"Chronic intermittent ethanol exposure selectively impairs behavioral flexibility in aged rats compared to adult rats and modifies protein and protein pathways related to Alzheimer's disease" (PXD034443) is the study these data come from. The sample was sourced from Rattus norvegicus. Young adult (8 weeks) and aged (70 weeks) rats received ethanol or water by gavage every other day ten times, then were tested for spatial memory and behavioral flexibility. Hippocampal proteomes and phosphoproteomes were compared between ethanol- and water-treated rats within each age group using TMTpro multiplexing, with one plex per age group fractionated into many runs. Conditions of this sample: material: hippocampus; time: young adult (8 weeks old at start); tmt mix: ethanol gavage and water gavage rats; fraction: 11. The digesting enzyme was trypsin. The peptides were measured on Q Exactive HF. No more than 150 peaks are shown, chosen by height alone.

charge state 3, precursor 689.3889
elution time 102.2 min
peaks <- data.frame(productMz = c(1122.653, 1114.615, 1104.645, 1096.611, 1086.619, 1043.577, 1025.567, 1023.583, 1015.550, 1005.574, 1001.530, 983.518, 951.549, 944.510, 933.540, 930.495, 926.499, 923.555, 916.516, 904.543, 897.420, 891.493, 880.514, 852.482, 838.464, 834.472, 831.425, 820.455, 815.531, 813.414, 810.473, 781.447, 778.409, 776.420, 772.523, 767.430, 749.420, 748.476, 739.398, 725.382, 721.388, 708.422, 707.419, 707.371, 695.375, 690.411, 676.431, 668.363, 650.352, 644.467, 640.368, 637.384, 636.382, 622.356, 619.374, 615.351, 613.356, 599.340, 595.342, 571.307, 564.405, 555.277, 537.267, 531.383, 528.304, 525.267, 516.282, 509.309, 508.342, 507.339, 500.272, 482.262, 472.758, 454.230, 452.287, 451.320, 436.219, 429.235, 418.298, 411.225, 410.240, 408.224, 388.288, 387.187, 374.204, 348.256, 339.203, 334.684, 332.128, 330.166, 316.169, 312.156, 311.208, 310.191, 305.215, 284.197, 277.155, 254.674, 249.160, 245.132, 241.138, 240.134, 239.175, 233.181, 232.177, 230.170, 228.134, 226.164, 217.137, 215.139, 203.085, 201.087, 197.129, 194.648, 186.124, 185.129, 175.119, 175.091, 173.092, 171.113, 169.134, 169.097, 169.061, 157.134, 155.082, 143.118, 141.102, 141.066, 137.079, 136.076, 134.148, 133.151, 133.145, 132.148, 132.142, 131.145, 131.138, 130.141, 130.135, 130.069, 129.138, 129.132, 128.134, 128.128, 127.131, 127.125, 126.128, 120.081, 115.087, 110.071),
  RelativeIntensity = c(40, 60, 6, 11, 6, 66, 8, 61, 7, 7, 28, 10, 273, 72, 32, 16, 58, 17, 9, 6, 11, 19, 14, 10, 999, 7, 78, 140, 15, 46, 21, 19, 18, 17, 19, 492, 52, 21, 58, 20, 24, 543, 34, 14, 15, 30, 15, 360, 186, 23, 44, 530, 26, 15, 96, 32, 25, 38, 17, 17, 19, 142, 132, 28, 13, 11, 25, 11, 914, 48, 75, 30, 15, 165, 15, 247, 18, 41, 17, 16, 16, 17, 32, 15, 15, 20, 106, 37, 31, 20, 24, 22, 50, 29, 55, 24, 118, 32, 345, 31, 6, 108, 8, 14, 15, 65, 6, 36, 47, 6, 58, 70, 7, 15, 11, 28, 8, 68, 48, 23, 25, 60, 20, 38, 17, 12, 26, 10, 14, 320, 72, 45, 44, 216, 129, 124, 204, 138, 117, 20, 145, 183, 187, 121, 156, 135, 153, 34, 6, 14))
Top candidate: LYPAAVDTIVAIMAEGK(tmtpro)
Estimated probability: 99%
Modified residues: a TMTpro tag on K17
Explained intensity: 77%
Bond coverage: 12 of 16
Taxon: Rattus norvegicus
Observed mass: 2065.145 Da
Labelled peaks: y1 = 451.320, y1^2 = 226.164, y2 = 508.342, y2^2 = 254.674, y3 = 637.384, y4 = 708.422, y7 = 1023.583, y8 = 1122.653, b2 = 277.155, b3 = 374.204, b5 = 516.282, b6 = 615.351, b8 = 831.425, b9 = 944.510, b10 = 1043.577, b11 = 1114.615, y3-18 = 619.374, y3-18^2 = 310.191, y4-18 = 690.411, y5-18^2 = 411.225, y7-18 = 1005.574, y8-18 = 1104.645, y12-17^2 = 767.430, y14-17^2 = 838.464, b8-18 = 813.414, b9-18 = 926.499, b10-18 = 1025.567, b11-18 = 1096.611, a2 = 249.160, a9 = 916.516, a11 = 1086.619, internal PA-28 = 141.102, internal AV-28 = 143.118, internal AI-28 = 157.134, internal PA = 169.097, internal AV = 171.113, internal AE-28 = 173.092, internal MA-28 = 175.091, internal AI = 185.129, internal TI-18 = 197.129, internal AE = 201.087, internal MA = 203.085, internal TI = 215.139, internal IM-28 = 217.137, internal PAA = 240.134, internal IM = 245.132, internal IVA = 284.197, internal DTI-18 = 312.156, internal AIM = 316.169, internal DTI = 330.166, internal MAE = 332.128, internal PAAV = 339.203, internal AVDT = 387.187, internal VDTI = 429.235, internal PAAVD = 454.230, internal PAAVDT = 555.277, imm. Y = 136.076, intact tag = 305.215, reporter ion = 126.128, reporter ion = 127.125, reporter ion = 127.131, reporter ion = 128.128, reporter ion = 128.134, reporter ion = 129.132, reporter ion = 129.138, reporter ion = 130.135, reporter ion = 130.141, reporter ion = 131.138, reporter ion = 131.145, reporter ion = 132.142, reporter ion = 132.148, reporter ion = 133.145, reporter ion = 133.151, reporter ion = 134.148, imm. Y M+1 = 137.079, internal PAA M+1 = 241.138